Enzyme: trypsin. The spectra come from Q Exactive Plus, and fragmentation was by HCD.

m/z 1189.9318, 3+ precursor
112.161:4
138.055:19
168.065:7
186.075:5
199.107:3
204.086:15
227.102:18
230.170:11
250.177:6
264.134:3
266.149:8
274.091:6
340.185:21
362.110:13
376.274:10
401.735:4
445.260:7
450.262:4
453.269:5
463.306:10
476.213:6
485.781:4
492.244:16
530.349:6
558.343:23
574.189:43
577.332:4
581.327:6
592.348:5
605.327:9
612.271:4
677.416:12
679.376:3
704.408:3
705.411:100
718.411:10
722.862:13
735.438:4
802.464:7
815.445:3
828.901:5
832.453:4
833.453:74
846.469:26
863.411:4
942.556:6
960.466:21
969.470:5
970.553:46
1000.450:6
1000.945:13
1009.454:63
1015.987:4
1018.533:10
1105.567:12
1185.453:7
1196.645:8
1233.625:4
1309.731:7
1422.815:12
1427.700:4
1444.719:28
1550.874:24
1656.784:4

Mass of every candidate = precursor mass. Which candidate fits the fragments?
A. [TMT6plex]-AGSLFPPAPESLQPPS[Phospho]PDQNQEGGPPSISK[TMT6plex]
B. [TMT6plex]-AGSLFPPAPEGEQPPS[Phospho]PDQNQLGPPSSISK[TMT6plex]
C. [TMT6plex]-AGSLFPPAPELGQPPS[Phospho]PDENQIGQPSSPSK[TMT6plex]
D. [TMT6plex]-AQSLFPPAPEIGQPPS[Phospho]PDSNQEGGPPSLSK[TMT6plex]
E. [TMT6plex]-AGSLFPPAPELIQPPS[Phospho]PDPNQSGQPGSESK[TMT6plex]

Best fit: E
The matched b and y ions number 8 for A, 8 for B, 9 for C, 3 for D and 22 for E.

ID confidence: 0.99
Annotation: 376.274 y1 +K[TMT6plex]; 463.306 y2 +S; 592.348 y3 +E; 679.376 y4 +S; 833.453 y6 +PG; 1018.533 y8 +GQ; 1105.567 y9 +S; 1233.625 y10 +Q; 1444.719 y12 +PN; 722.862 y12 2+; 1656.784 y14 +PD; 828.901 y14 2+; 1009.454 y17 2+ +PPS[Phospho]; 445.260 b3 +[TMT6plex]-AGS; 558.343 b4 +L; 705.411 b5 +F; 802.464 b6 +P; 970.553 b8 +PA; 1196.645 b10 +PE; 1309.731 b11 +L; 1422.815 b12 +I; 1550.874 b13 +Q; 815.445 y6-H2O; 1427.700 y12-NH3; 863.411 y15-H3PO4 2+; 960.466 y17-H3PO4 2+; 1000.450 y17-H2O 2+; 1000.945 y17-NH3 2+; 530.349 a4; 677.416 a5; 942.556 a8; 199.107 int. PE-CO; 227.102 int. PE; 266.149 int. PPA; 340.185 int. PEL; 362.110 int. PPS[Phospho]; 453.269 int. PELI; 492.244 int. PPAPE; 574.189 int. PPS[Phospho]PD; 581.327 int. PELIQ; 605.327 int. PPAPEL; 612.271 int. PNQSGQ; 230.170 whole tag